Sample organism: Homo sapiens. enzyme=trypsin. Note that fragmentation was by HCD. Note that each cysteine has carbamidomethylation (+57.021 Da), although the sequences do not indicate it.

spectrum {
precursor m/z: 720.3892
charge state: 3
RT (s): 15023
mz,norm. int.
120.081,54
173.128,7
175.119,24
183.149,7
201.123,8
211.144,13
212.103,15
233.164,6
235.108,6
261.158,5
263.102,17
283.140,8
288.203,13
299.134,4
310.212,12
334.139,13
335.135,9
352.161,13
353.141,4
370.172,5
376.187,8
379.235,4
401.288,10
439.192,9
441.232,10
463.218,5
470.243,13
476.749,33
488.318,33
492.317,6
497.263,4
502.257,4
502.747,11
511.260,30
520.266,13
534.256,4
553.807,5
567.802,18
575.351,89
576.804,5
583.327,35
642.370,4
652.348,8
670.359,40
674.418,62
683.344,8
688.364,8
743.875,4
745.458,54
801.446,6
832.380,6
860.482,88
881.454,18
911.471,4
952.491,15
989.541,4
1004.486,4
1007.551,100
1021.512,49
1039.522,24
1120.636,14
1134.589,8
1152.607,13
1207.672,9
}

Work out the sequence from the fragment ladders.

The neutral mass of the precursor (m/z 720.3892, 3+) is 2158.146 Da.

y ions: C-terminus first, starting mass water plus a proton (19.018):
y1 175.119: +156.101 = R
y2 288.203: +113.084 = L/I
y3 401.288: +113.085 = L/I
y4 488.318: +87.030 = S
y5 575.351: +87.033 = S
y6 674.418: +99.067 = V
y7 745.458: +71.040 = A
y8 860.482: +115.024 = D
y9 1007.551: +147.069 = F
y10 1120.636: +113.085 = L/I
y11 1207.672: +87.036 = S
From the last y ion up to MH+: 951.48 = an unassigned stretch

Starting from a proton (1.007), the b series reads from the N-terminus:
b2 211.144: +210.137 = possibly L/I + P (order not shown)
b3 310.212: +99.068 = V
b4 470.243: +160.031 = C(+57.02)
b5 583.327: +113.084 = L/I
b6 670.359: +87.032 = S
b8 881.454: +211.095 = possibly N + P (order not shown)
b9 952.491: +71.037 = A
b10 1039.522: +87.031 = S
b11 1152.607: +113.085 = L/I

What the steps support is <gap 210.137>VCLS<gap 211.095>ASLFDAVSSLLR; they leave the rest open. L = Leu or Ile.

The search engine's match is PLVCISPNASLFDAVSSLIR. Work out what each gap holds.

The gap of 210.137 is PL, calculated 210.137.
The gap of 211.095 is PN, calculated 211.096.
The whole peptide comes to 2158.146 Da, against 2158.146 measured.

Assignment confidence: 0.99
Peak annotations: 120.081 imm. F; 173.128 internal IS-CO; 175.119 y1; 183.149 a2; 201.123 internal IS; 211.144 b2; 212.103 internal PN; 233.164 internal LF-CO; 235.108 internal FD-CO; 261.158 internal LF; 263.102 internal FD; 283.140 internal PNA; 288.203 y2; 299.134 internal SPN; 310.212 b3; 334.139 internal FDA; 370.172 internal SPNA; 376.187 internal LFD; 401.288 y3; 463.218 internal SLFD; 470.243 b4; 488.318 y4; 575.351 y5; 583.327 b5; 652.348 b6-H2O; 670.359 b6; 674.418 y6; 688.364 y13-NH3++; 745.458 y7; 860.482 y8; 881.454 b8; 952.491 b9; 989.541 y9-H2O; 1007.551 y9; 1021.512 b10-H2O; 1039.522 b10; 1120.636 y10; 1134.589 b11-H2O; 1152.607 b11; 1207.672 y11